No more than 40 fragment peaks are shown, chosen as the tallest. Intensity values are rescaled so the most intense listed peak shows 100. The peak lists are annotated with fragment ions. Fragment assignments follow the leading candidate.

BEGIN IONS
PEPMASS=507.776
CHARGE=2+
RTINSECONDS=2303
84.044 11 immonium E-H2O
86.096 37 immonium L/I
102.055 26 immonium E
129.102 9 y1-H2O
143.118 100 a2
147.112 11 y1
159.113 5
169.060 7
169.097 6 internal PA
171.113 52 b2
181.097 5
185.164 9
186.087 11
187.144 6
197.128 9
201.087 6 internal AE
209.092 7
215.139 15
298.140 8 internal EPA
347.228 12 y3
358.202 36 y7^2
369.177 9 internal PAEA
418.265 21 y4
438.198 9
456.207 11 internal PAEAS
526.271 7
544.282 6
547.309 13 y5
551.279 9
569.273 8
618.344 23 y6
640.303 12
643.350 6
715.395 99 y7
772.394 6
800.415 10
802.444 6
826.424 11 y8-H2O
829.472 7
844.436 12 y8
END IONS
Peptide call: GLEPAEASIK
ID confidence: 0.99
Modifications: none | Formula: C44H75N11O16 | Share of listed intensity explained: 76% | Bonds covered: 7 of 9 | Order taken from the database: G1-L2, S8-I9

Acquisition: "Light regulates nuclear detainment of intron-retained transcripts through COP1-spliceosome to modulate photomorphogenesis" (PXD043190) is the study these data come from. The sample was obtained from Arabidopsis thaliana. Peptides were produced with trypsin as the protease. Tandem mass spectra were obtained on Orbitrap Fusion by means of HCD fragmentation.